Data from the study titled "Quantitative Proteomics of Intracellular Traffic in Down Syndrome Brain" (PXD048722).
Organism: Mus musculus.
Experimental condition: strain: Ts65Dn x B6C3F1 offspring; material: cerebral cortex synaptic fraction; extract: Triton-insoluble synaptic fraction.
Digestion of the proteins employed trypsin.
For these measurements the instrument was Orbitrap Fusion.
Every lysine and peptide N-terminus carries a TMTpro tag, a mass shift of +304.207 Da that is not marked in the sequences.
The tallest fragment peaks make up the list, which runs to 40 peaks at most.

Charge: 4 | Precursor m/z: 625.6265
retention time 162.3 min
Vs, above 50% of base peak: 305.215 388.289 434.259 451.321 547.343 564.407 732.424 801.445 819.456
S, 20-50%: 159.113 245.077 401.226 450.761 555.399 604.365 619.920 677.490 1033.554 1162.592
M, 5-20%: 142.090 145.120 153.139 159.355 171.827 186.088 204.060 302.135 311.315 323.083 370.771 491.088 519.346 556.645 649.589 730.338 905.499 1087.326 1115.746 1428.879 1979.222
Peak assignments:
* 451.321 = y1 +K
* 564.407 = y2 +I
* 677.490 = y3 +L
* 555.399 = y4(2+) +K
* 619.920 = y5(2+) +E
* 434.259 = b1 +E
* 547.343 = b2 +I
* 604.365 = b3 +G
* 732.424 = b4 +Q
* 819.456 = b5 +S
* 1033.554 = b7 +VD
* 1162.592 = b8 +E
* 801.445 = b5-18
* 519.346 = a2
* 186.088 = internal GQ
* 245.077 = internal DE
* 302.135 = internal SVD
* 305.215 = whole tag
Leading candidate: EIGQSVDEVEKLIK
Estimated probability: 0.99
Chemical formula: C93[13C]21H194N20[15N]6O34
Monoisotopic mass: 2498.4777 Da
Precursor mass error: -0.3 ppm
Share of listed intensity explained: 70%
Bond coverage: 12 of 13
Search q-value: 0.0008
Order not fixed by the main ion series: V6-D7